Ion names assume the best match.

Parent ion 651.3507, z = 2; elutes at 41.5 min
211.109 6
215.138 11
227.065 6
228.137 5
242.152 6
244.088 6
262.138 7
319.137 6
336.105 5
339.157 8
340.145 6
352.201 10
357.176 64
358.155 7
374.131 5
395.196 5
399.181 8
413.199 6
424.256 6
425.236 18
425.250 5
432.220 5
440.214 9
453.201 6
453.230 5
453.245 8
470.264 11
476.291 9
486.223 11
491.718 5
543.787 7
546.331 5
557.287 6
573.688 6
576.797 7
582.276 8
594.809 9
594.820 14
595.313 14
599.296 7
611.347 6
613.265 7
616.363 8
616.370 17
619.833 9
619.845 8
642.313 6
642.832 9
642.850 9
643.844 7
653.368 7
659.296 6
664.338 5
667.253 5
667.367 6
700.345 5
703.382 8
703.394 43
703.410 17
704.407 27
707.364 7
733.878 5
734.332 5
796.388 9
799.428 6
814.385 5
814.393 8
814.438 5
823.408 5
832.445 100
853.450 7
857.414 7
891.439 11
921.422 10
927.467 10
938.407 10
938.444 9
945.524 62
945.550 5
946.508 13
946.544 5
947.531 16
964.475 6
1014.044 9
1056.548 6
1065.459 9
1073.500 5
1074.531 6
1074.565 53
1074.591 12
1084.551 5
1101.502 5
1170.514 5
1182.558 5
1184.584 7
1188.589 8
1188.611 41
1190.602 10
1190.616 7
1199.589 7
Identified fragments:
| m/z | ion |
|---|---|
| 262.138 | y2 +DK |
| 616.363 | y5 +QLL |
| 703.394 | y6 +S |
| 352.201 | y6^2+ |
| 832.445 | y7 +E |
| 945.524 | y8 +L |
| 1074.565 | y9 +E |
| 1188.611 | y10 +N |
| 594.809 | y10^2+ |
| 228.137 | b2 +IN |
| 357.176 | b3 +E |
| 470.264 | b4 +L |
| 599.296 | b5 +E |
| 814.393 | b7 +SQ |
| 927.467 | b8 +L |
| 814.438 | y7-H2O |
| 1056.548 | y9-H2O |
| 211.109 | b2-NH3 |
| 340.145 | b3-NH3 |
| 453.230 | b4-NH3 |
| 582.276 | b5-NH3 |
| 796.388 | b7-H2O |
| 642.832 | prec-NH3^2+ |
Proposed sequence: INELESQLLDK
Chance of being right: 0.99
Monoisotopic mass: 1300.6874 Da | Mass error: -0.5 ppm | Share of listed intensity explained: 45% | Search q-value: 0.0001 | From protein: Chromosome partition protein Smc (NEF87_000731, A0ABY6HPH9) | Protein's organism: Candidatus Lokiarchaeum | Measured neutral mass: 1300.687 Da

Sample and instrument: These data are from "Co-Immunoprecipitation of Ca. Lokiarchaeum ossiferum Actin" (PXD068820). Organism: Candidatus Lokiarchaeum ossiferum. Sample conditions: material: formaldehyde-crosslinked cell lysate; treatment: anti-Lokiactin antibody pull-down; extract: immunoprecipitation, on-bead digest. Proteins were cut into peptides with trypsin. Mass spectrometer used: timsTOF HT.